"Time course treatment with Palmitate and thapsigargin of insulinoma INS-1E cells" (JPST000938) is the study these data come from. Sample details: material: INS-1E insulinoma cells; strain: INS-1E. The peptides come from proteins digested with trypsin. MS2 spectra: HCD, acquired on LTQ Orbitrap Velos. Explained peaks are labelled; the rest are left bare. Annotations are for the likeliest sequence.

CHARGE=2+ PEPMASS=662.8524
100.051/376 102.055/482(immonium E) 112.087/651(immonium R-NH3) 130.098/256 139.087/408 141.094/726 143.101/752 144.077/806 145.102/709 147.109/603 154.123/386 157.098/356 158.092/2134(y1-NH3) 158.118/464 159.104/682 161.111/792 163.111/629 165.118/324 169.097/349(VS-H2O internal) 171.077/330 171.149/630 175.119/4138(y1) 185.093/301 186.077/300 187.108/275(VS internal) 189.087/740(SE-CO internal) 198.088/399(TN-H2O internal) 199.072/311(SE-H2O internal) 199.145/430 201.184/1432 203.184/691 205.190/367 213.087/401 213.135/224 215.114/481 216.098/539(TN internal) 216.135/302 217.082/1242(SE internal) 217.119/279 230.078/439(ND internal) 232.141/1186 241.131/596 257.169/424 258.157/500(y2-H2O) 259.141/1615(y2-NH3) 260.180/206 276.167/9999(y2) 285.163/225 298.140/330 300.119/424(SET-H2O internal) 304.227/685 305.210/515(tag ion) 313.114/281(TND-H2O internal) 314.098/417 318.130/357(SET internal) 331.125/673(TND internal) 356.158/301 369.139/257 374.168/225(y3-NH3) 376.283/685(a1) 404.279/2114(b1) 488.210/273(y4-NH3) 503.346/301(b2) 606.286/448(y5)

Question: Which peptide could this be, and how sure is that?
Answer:
1) [iTRAQ8plex]-VVSETNDTR (0.99)

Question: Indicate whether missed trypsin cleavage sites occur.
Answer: Count: 0.

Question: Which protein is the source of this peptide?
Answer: Keratin, type I cytoskeletal 18 (Krt18, Q5BJY9, Rattus norvegicus), residues 411 to 419; number of other genes with the same peptide: 1.

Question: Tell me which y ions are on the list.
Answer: y1, y2 and y5.

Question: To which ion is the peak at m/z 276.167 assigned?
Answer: m/z 276.167 is labelled y2, which refers to the last 2 residues (TR), charge 1+.